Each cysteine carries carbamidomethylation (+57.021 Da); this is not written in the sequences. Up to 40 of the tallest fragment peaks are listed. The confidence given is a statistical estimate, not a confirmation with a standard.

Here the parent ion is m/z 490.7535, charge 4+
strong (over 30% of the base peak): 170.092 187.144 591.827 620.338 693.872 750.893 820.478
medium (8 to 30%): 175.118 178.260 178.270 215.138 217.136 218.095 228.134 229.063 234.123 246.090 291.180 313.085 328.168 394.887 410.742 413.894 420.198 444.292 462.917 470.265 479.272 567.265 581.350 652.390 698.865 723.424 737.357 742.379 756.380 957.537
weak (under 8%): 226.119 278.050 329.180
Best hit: NMTLNFGPQHPAAHGVLR
P(correct): 99%
Formula: C86H134N28O23S; Calculated mass: 1958.9897 Da; Precursor error: -2.5 ppm; Bonds covered: 12 of 17; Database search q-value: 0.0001; Observed mass: 1958.985 Da; Order taken from the database: N1-M2, T3-L4, P8-Q9, G15-L17
Ion assignments: 175.118 = y1 | 187.144 = internal TL-28 | 215.138 = internal TL | 218.095 = a2 | 226.119 = internal PQ | 228.134 = internal LN | 229.063 = b2-17 | 246.090 = b2 | 291.180 = y5^2 | 329.180 = internal TLN | 394.887 = y11^3 | 410.742 = y8^2 | 413.894 = y12^3 | 420.198 = internal GPQH | 444.292 = y4 | 462.917 = y13^3 | 479.272 = y9^2 | 581.350 = y5 | 591.827 = y11^2 | 620.338 = y12^2 | 652.390 = y6 | 693.872 = y13^2 | 723.424 = y7 | 742.379 = y14-17^2 | 750.893 = y14^2 | 820.478 = y8 | 957.537 = y9

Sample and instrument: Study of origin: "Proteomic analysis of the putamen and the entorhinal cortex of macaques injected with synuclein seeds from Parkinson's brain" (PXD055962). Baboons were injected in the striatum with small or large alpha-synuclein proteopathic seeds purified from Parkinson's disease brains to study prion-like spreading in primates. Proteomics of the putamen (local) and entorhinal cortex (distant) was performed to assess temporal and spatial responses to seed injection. The sample: organism: Papio (baboon). Enzyme: trypsin. Instrument: Orbitrap Fusion Lumos, HCD.